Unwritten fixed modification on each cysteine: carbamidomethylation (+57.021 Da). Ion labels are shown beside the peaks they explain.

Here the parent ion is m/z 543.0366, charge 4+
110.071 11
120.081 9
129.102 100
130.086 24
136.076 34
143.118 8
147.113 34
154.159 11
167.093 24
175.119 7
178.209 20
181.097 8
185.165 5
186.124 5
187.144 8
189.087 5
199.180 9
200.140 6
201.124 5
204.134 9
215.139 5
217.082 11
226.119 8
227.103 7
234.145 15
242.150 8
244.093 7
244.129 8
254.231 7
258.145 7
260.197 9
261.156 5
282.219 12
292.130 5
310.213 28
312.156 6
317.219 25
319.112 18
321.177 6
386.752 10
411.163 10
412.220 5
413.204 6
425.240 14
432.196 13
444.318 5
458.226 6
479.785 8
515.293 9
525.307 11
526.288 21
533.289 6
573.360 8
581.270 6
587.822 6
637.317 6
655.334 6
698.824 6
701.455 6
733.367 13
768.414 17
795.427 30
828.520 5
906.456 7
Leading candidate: unidentified
Precursor neutral mass: 2168.117 Da

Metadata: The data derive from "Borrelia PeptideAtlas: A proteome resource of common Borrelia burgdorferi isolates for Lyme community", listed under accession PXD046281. The sample originates from Borreliella burgdorferi. Conditions of this sample: run type: fraction series; strain: B31-5A4; extract: total proteome, high pH reversed-phase fractionation; fraction: fraction 1.